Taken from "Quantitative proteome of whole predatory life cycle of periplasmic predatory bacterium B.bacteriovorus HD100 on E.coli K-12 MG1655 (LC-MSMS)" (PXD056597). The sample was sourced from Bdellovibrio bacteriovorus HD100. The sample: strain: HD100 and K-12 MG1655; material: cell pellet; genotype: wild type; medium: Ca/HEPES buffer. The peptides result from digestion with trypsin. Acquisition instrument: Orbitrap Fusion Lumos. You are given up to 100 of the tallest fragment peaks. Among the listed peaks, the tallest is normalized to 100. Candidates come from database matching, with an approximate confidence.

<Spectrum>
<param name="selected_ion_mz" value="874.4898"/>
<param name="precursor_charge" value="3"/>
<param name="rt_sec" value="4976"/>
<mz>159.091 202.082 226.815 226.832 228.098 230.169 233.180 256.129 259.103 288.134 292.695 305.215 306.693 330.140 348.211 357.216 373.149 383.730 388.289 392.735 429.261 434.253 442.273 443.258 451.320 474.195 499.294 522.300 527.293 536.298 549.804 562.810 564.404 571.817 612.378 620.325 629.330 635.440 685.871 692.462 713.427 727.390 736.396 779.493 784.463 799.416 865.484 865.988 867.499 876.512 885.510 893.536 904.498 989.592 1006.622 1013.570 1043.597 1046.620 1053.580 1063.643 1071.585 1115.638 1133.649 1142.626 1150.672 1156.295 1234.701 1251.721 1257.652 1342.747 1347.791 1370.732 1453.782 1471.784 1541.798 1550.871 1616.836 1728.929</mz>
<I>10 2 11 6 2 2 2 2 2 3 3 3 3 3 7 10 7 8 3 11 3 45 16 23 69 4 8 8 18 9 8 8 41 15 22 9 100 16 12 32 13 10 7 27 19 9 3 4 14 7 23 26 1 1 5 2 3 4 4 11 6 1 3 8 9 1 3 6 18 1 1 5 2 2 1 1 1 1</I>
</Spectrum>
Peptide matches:
1. (tmtpro)-HGITATWADLTSGLNSGAIK(tmtpro): near certain
Molecular formula: C104[13C]14H191N27[15N]4O35; Calculated monoisotopic mass: 2620.4470 Da; Error: +0.2 ppm; Bond coverage: 19 of 19; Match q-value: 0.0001; Protein: NADH dehydrogenase I chain G (nuoG, Q6MIR8); Residues: 352-371; Observed mass: 2620.448 Da
Ions assigned: 451.320 [y_1], 564.404 [y_2], 635.440 [y_3], 692.462 [y_4], 779.493 [y_5], 893.536 [y_6], 1006.622 [y_7], 1063.643 [y_8], 1150.672 [y_9], 1251.721 [y_10], 1550.871 [y_13], 442.273 [b_1], 499.294 [b_2], 612.378 [b_3], 306.693 [b_3++], 713.427 [b_4], 357.216 [b_4++], 784.463 [b_5], 392.735 [b_5++], 885.510 [b_6], 443.258 [b_6++], 1071.585 [b_7], 536.298 [b_7++], 1142.626 [b_8], 571.817 [b_8++], 1257.652 [b_9], 629.330 [b_9++], 1370.732 [b_10], 685.871 [b_10++], 1471.784 [b_11], 736.396 [b_11++], 1728.929 [b_14], 876.512 [y_6-NH3], 989.592 [y_7-NH3], 1046.620 [y_8-NH3], 1133.649 [y_9-NH3], 1234.701 [y_10-NH3], 1347.791 [y_11-NH3], 348.211 [b_4-H2O++], 383.730 [b_5-H2O++], 867.499 [b_6-H2O], 434.253 [b_6-H2O++], 1053.580 [b_7-H2O], 527.293 [b_7-H2O++], 562.810 [b_8-H2O++], 620.325 [b_9-H2O++], 1453.782 [b_11-H2O], 727.390 [b_11-H2O++], 799.416 [b_13-H2O++], 1043.597 [a_7], 1342.747 [a_10], 202.082 [int NS], 259.103 [int NSG], 288.134 [int TW], 330.140 [int NSGA], 373.149 [int WAD], 474.195 [int TWAD], 159.091 [Imm-W], 305.215 [intact tag]